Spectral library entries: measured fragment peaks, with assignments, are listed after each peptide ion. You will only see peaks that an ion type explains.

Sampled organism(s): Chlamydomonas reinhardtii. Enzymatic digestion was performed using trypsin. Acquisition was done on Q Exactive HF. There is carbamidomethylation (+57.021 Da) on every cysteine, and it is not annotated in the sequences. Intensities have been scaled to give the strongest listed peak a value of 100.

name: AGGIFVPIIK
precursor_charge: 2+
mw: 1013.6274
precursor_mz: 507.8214
peakList:
  120.08: 6  # Imm-F
  130.09: 1  # y1-NH3
  143.12: 15  # int. GI-CO
  147.11: 3  # y1
  171.11: 3  # int. GI
  183.15: 9  # int. PI-CO
  186.09: 6  # b3
  211.14: 17  # int. PI
  219.15: 3  # int. FV-CO
  228.13: 2  # int. GGI
  247.15: 5  # int. FV
  260.20: 10  # y2
  271.18: 14  # a4
  299.17: 3  # b4
  324.23: 11  # int. PII
  470.33: 100  # y4
  569.40: 12  # y5
  716.47: 79  # y6
Certainty: confident, 99%

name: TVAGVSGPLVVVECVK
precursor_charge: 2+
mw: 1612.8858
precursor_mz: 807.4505
peakList:
  173.13: 8  # a2
  183.11: 1  # b2-H2O
  201.12: 5  # b2
  272.16: 3  # b3
  311.17: 3  # b4-H2O
  315.17: 2  # int. AGVS
  327.20: 2  # int. VAGV
  329.18: 7  # b4
  406.21: 5  # y3
  410.24: 2  # b5-H2O
  535.25: 7  # y4
  634.32: 17  # y5
  733.39: 35  # y6
  832.46: 13  # y7
  1042.59: 49  # y9
  1099.61: 52  # y10
  1186.66: 100  # y11
  1413.78: 35  # y14
Certainty: confident, 99%